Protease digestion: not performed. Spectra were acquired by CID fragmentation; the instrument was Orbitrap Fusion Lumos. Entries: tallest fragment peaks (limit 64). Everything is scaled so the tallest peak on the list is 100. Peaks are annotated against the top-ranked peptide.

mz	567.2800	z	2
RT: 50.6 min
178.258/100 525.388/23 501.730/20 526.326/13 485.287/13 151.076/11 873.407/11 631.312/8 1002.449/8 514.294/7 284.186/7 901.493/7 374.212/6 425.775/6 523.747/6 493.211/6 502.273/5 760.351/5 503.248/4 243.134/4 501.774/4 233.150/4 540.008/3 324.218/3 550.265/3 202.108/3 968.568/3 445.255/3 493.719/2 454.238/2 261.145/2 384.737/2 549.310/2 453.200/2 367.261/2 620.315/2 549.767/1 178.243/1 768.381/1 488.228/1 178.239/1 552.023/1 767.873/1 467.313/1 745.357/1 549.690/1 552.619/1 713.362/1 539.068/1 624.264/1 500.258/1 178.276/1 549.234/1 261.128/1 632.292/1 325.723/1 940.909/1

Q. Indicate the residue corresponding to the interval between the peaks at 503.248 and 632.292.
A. Here the gap is 129.044, a match for glutamate (E) with its residue mass of 129.043.

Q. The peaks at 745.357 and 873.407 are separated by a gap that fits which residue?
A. That is a gap of 128.050, so it matches glutamine (Q) (residue mass 128.059).

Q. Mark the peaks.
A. 261.145 = y(2) +EL | 503.248 = y(4) +NQ | 632.292 = y(5) +E | 760.351 = y(6) +Q | 261.128 = b(2) +M(+15.99)L | 374.212 = b(3) +I | 502.273 = b(4) +Q | 631.312 = b(5) +E | 745.357 = b(6) +N | 873.407 = b(7) +Q | 1002.449 = b(8) +E | 243.134 = y(2)-H2O

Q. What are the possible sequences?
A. M(+15.99)LIQENQEL
Posterior probability: 0.99

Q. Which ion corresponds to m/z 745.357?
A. Peak at m/z 745.357, assigned b(6): the first 6 residues (MLIQEN), charge 1+.